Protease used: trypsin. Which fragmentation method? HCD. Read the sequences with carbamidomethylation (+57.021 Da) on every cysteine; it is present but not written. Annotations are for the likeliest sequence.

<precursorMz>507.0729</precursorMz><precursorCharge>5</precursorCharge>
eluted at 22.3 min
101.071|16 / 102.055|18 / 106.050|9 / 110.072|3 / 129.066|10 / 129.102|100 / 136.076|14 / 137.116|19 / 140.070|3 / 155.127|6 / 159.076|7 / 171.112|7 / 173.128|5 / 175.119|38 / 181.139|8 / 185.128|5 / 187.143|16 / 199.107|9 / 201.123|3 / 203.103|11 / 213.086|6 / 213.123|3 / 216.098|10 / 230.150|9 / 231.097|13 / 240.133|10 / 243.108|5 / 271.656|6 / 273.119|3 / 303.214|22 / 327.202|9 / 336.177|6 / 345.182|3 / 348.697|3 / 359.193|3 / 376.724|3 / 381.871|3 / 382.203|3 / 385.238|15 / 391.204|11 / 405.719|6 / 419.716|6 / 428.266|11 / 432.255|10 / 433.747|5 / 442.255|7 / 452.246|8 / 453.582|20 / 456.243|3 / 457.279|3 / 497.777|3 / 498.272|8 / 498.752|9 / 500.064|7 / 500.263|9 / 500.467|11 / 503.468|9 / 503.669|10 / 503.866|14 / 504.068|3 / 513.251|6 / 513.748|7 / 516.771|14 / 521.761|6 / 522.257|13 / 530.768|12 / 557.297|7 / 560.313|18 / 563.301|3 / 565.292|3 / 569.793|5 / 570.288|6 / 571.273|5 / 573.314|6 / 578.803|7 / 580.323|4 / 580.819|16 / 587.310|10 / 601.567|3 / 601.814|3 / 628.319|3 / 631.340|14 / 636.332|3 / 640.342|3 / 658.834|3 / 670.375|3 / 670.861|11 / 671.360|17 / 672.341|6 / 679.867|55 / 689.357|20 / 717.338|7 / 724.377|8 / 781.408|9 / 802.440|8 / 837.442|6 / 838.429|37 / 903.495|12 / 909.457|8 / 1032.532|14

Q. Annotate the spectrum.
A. y1 +R = 175.119; y2 +K = 303.214; y3 +E = 432.255; y4 +Q = 560.313; y5 +E = 689.357; y5^2 = 345.182; y6 +I = 802.440; y7 +T = 903.495; y7^2 = 452.246; y8 +E = 1032.532; y8^2 = 516.771; y9^2 +K = 580.819; y10^2 +T = 631.340; y11^2 +P = 679.867; y11^3 = 453.582; b2 +KT = 230.150; b3 +E = 359.193; b6 +TQE = 717.338; b9^2 +KNT = 530.768; b10^2 +L = 587.310; y4-H2O^2 = 271.656; y5-H2O^2 = 336.177; y11-H2O^2 = 670.861; b2-NH3 = 213.123; b5-H2O = 570.288; b5-NH3 = 571.273; b9-H2O^2 = 521.761; b9-NH3^2 = 522.257; b10-NH3^2 = 578.803; prec-H2O^5 = 503.468; prec-NH3^5 = 503.669; int(PT-CO) = 171.112; int(PT) = 199.107; int(TE-CO) = 203.103; int(TE-H2O) = 213.086; int(NT) = 216.098; int(TE) = 231.097; int(PTK) = 327.202; int(PTKE) = 456.243; int(KNTL) = 457.279; int(PTKET) = 557.297; int(PTKETI) = 670.375; immonium Q = 101.071; immonium E = 102.055; prec-NH3^5 isotope = 503.866; prec-NH3^5 2nd isotope = 504.068; y11-H2O^2 isotope = 671.360

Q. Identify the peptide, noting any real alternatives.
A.
- KTETQEKNTLPTKETIEQEKR, secure

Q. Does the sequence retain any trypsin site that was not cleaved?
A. No cut occurred after K1, K7, K13 and K20, so the count is 4.

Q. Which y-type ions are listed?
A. y1, y2, y3, y4, y5, y6, y7, y8, y9, y10 and y11.

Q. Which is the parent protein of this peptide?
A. Thymosin beta-10 (TMSB10, P63313), residues 20 to 40.